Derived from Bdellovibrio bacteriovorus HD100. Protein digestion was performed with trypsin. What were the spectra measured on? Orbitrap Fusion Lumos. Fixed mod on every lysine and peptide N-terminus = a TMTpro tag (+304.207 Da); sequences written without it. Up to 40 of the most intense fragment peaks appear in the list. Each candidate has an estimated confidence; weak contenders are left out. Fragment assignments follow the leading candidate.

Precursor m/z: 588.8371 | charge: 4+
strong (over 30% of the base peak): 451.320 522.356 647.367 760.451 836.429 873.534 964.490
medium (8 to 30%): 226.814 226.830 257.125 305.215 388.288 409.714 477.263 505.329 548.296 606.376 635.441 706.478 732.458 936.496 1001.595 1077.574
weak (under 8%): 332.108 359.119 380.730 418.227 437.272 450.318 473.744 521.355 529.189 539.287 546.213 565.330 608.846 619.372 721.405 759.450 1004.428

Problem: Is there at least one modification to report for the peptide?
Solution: No modification to report.

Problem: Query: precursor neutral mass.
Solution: Multiplying (m/z − 1.00728) by 4 gives a neutral mass of 2351.319 Da.

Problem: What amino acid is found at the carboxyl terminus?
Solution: It is lysine (K).

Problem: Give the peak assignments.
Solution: {"internal QQ": 257.125, "tag ion": 305.215, "y1": 451.320, "b2": 477.263, "y2-NH3": 505.329, "y2": 522.356, "a4": 619.372, "y3": 635.441, "b4": 647.367, "y4": 706.478, "a5": 732.458, "b5": 760.451, "b6": 873.534, "b7": 1001.595}

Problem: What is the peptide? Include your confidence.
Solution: DGLGLIQQSSDVEALAK
Reliability: 99%
Close rivals: n/a

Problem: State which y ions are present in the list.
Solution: y1, y2, y3 and y4.

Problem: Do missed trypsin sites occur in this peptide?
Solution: Zero missed sites.

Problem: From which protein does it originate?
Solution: Glycerol kinase (glpK, Q6MJQ2), residues 320 to 336.